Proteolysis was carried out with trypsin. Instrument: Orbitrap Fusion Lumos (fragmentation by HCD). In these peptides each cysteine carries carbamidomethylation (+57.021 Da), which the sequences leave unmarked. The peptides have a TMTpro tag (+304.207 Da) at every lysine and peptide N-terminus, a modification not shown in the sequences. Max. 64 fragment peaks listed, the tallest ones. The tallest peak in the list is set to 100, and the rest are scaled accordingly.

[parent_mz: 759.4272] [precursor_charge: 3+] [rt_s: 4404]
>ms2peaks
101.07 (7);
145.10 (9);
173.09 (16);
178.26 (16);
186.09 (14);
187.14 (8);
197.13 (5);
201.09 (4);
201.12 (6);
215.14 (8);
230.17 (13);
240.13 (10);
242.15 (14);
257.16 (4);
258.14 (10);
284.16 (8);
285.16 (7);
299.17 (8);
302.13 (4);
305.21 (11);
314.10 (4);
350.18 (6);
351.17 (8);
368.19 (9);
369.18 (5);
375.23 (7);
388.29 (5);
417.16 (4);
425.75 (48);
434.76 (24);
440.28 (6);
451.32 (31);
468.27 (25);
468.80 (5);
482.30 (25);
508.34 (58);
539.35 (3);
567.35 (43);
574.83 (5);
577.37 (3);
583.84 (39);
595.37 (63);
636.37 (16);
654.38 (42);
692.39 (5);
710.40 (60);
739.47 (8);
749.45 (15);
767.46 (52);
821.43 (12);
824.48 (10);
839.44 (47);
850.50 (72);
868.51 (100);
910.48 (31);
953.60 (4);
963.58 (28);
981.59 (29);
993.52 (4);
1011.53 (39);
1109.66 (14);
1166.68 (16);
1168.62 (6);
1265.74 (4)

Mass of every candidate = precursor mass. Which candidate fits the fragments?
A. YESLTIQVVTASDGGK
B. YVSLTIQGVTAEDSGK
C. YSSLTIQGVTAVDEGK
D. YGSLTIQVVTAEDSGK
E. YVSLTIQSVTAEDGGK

Answer: B (YVSLTIQGVTAEDSGK). Matched ions (b and y): 3 for A, 16 for B, 3 for C, 10 for D and 9 for E.

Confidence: secure
Peak labels: y1 (451.32); y2 (508.34); y3 (595.37); y4 (710.40); y5 (839.44); y6 (910.48); y7 (1011.53); b1 (468.27); b2 (567.35); b3 (654.38); b4 (767.46); b5 (868.51); b6 (981.59); b7 (1109.66); b8 (1166.68); b9 (1265.74); y3-H2O (577.37); y4-H2O (692.39); y5-H2O (821.43); y7-H2O (993.52); b3-H2O (636.37); b4-H2O (749.45); b5-H2O (850.50); b6-H2O (963.58); a1 (440.28); a2 (539.35); a4 (739.47); a6 (953.60); int. TA-CO (145.10); int. TA (173.09); int. QG (186.09); int. LT-CO (187.14); int. LT-H2O (197.13); int. AE (201.09); int. SL (201.12); int. LT (215.14); int. GVT-H2O (240.13); int. IQ (242.15); int. GVT (258.14); int. QGV (285.16); int. IQG (299.17); int. TAE (302.13); int. TAED (417.16); imm. Q (101.07); whole tag (305.21)